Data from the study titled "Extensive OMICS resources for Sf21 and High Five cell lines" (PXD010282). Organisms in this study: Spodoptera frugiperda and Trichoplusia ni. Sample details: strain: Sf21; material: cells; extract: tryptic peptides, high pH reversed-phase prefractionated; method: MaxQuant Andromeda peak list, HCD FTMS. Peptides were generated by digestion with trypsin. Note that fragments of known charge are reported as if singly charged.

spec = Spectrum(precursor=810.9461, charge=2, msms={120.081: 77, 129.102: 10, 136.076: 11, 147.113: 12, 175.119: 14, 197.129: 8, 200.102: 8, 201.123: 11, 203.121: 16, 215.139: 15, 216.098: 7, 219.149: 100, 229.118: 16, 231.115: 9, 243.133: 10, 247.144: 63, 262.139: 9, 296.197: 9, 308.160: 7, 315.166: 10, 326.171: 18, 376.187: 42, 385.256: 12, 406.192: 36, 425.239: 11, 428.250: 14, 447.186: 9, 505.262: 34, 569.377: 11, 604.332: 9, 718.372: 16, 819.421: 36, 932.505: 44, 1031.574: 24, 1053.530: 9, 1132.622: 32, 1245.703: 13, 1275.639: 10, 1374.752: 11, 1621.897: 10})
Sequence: FVELTVLTNVVGSDK, confident, 99%
Modifications: none; Molecular formula: C73H121N17O24; Bonds covered: 12 of 14; Precursor neutral mass: 1619.878 Da
Labelled peaks:
- y1 +K, 147.11
- y2 +D, 262.14
- y4 +GS, 406.19
- y5 +V, 505.26
- y6 +V, 604.33
- y7 +N, 718.37
- y8 +T, 819.42
- y9 +L, 932.51
- y10 +V, 1031.57
- y11 +T, 1132.62
- y12 +L, 1245.70
- y13 +E, 1374.75
- b2 +FV, 247.14
- b3 +E, 376.19
- y1-H2O, 129.10
- a2, 219.15
- LT-H2O internal, 197.13
- TV internal, 201.12
- LT internal, 215.14
- TN internal, 216.10
- VE internal, 229.12
- EL internal, 243.13
- TNV internal, 315.17
- VLTN internal, 428.25
- immonium F, 120.08